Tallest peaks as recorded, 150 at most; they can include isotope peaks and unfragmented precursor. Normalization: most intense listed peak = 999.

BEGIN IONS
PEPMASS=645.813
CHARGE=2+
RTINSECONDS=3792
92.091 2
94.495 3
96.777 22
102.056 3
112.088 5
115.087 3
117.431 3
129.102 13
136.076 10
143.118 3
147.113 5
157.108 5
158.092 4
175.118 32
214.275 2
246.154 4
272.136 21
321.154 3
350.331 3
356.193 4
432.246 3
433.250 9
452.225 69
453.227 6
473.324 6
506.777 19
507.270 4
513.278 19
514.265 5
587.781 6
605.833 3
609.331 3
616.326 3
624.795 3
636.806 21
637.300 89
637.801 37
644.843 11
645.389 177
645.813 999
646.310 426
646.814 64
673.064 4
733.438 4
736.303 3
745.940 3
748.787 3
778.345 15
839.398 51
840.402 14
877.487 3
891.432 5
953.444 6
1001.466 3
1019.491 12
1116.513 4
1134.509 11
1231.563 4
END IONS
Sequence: RDQLPNDNYR [99%]
Molecular formula: C53H83N19O19
Stretches of unproven order: P5-D7
Assignments: 175.118 y1, 452.225 y3, 778.345 y6, 891.432 y7, 1019.491 y8, 1134.509 y9, 272.136 b2, 513.278 b4, 839.398 b7, 953.444 b8, 1116.513 b9, 157.108 y1-H2O, 158.092 y1-NH3, 321.154 y2-NH3, 1001.466 y8-H2O, 636.806 prec-H2O 2+, 637.300 prec-NH3 2+, 645.813 prec 2+, 112.088 imm(R-NH3), 136.076 imm(Y), 453.227 y3 isotope, 637.801 prec-NH3 2+ isotope, 646.310 prec 2+ isotope, 646.814 prec 2+ 2nd isotope, 840.402 b7 isotope

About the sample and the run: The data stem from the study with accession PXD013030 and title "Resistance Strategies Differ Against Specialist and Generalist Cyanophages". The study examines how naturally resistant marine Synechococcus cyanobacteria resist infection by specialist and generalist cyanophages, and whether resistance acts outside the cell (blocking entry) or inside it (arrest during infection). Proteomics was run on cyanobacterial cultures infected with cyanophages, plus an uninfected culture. Sample details: organism: Synechococcus; treatment: cyanophage infection. The sample was digested using trypsin. Fragment spectra were generated by HCD and measured on Q Exactive.